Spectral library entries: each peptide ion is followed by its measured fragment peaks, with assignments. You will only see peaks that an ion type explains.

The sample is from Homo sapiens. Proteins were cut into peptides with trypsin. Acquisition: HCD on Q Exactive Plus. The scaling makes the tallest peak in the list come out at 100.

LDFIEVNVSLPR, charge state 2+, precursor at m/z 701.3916
102.055 | 5 <imm. E>
120.080 | 100 <imm. F>
169.096 | 4 <int(VS-H2O)>
175.118 | 13 <y1>
183.148 | 4 <int(LP-CO)>
187.107 | 4 <int(VS)>
201.122 | 14 <a2>
211.144 | 3 <int(LP)>
215.138 | 7 <int(IE-CO)>
229.117 | 30 <b2>
233.164 | 24 <int(FI-CO)>
235.106 | 5 <int(DF-CO)>
243.132 | 9 <int(IE)>
255.144 | 8 <y2-NH3>
261.159 | 9 <int(FI)>
263.102 | 7 <int(DF)>
272.170 | 27 <y2>
343.161 | 3 <int(EVN)>
348.191 | 4 <a3>
376.185 | 39 <b3>
385.253 | 9 <y3>
390.201 | 6 <int(FIE)>
461.274 | 6 <a4>
472.286 | 24 <y4>
489.270 | 4 <b4>
505.226 | 7 <int(DFIE)>
571.355 | 13 <y5>
618.312 | 4 <b5>
685.396 | 47 <y6>
784.464 | 50 <y7>
895.500 | 6 <y8-H2O>
913.505 | 93 <y8>
1026.590 | 27 <y9>
1173.659 | 10 <y10>
1288.690 | 5 <y11>
Assignment confidence: almost certain

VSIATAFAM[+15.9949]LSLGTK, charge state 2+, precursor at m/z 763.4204
120.081 | 100 <imm. F>
129.102 | 36 <y1-H2O>
130.087 | 14 <y1-NH3>
147.113 | 24 <y1>
169.097 | 13 <b2-H2O>
187.108 | 19 <b2>
272.162 | 10 <int(SIA)>
282.180 | 26 <b3-H2O>
305.181 | 14 <y3>
418.265 | 10 <y4>
505.298 | 16 <y5>
618.384 | 11 <y6>
772.459 | 11 <y8-CH4SO>
836.453 | 21 <y8>
919.526 | 19 <y9-CH4SO>
983.521 | 27 <y9>
990.567 | 12 <y10-CH4SO>
1054.557 | 17 <y10>
1091.615 | 14 <y11-CH4SO>
1155.606 | 19 <y11>
1162.650 | 11 <y12-CH4SO>
1226.645 | 16 <y12>
Assignment confidence: almost certain

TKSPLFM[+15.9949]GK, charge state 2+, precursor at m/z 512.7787
74.060 | 7 <a1>
84.081 | 36 <imm. K-NH3>
86.097 | 69 <imm. L/I>
120.080 | 23 <imm. F>
129.102 | 100 <y1-H2O>
130.086 | 12 <y1-NH3>
147.112 | 19 <y1>
186.122 | 5 <y2-H2O>
187.107 | 5 <y2-NH3>
204.133 | 3 <y2>
212.139 | 7 <b2-H2O>
230.149 | 20 <b2>
299.171 | 8 <b3-H2O>
317.181 | 8 <b3>
351.168 | 6 <y3>
434.241 | 4 <y4-CH4SO>
498.235 | 6 <y4>
644.376 | 10 <y6-CH4SO>
708.371 | 14 <y6>
731.408 | 14 <y7-CH4SO>
795.403 | 16 <y7>
Assignment confidence: almost certain